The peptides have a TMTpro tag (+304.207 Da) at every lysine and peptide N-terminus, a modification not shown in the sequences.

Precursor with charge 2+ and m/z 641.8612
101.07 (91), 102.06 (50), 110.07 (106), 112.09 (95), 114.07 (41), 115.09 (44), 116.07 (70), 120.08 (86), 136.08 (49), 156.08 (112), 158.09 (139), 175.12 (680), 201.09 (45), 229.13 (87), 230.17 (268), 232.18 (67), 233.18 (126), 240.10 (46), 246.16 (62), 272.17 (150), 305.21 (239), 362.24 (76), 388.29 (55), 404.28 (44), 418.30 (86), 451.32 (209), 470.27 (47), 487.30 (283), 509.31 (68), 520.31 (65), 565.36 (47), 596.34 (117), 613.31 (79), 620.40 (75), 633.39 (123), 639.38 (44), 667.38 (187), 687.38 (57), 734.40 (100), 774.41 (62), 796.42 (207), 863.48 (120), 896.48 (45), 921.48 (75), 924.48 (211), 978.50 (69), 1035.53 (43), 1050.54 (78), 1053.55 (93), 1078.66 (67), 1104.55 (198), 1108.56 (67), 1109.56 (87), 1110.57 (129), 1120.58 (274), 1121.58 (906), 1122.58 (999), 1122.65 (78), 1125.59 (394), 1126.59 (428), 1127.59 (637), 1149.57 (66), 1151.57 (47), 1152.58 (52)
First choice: GFSAEQIAR, 99%
Modified residues: only the fixed ones
Molecular formula: C50[13C]7H92N14[15N]2O17
Monoisotopic mass: 1281.7002 Da
Error: +6.0 ppm
Explained intensity: 31%
Cleavages seen: 8 of 8
Order taken from the database: none
Peak labels: 101.07 -> Q immonium | 102.06 -> E immonium | 112.09 -> R-NH3 immonium | 120.08 -> F immonium | 158.09 -> y1-NH3 | 175.12 -> y1 | 229.13 -> y2-NH3 | 246.16 -> y2 | 305.21 -> intact tag | 362.24 -> b1 | 470.27 -> y4-NH3 | 487.30 -> y4 | 509.31 -> b2 | 596.34 -> b3 | 639.38 -> a4 | 667.38 -> b4 | 687.38 -> y6 | 774.41 -> y7 | 796.42 -> b5 | 896.48 -> a6 | 921.48 -> y8 | 924.48 -> b6

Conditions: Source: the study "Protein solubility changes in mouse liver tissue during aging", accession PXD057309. Sample origin: Mus musculus. Proteins were digested with trypsin. These are HCD spectra acquired on Orbitrap Exploris 480.